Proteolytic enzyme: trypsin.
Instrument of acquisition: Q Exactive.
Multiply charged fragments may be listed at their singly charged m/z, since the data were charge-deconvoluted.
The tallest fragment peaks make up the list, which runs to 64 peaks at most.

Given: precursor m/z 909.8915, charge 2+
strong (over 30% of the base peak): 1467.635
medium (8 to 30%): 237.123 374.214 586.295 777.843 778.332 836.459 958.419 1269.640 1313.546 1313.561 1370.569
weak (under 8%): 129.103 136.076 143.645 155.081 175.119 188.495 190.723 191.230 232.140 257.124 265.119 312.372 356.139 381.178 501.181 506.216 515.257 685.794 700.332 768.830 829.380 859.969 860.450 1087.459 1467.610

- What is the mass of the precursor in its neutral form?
  The value is 1817.768 Da, the product of (m/z − 1.00728) and 2.

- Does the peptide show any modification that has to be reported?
  No, there is none to report.

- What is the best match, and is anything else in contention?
  TYSPGPEEEENPDAAGR
Probability correct: 99%

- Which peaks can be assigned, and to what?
  y1 = 175.12; y2 = 232.14; y4 = 374.21; y6 = 586.30; y7 = 700.33; y8 = 829.38; y9 = 958.42; y10 = 1087.46; y12 = 1313.56; y13 = 1370.57; y13 2+ = 685.79; y14 = 1467.64; y15 2+ = 777.84; b2 = 265.12; b5 = 506.22; y15-H2O 2+ = 768.83; a2 = 237.12; internal PG = 155.08; internal PGPE = 381.18; imm(Y) = 136.08

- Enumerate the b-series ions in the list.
  b2 and b5.

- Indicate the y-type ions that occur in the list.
  y1, y2, y4, y6, y7, y8, y9, y10, y12, y13, y14 and y15.

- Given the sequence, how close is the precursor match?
  A theoretical m/z of 909.8925 puts the error at -1.1 ppm.

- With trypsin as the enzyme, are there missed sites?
  The peptide contains none.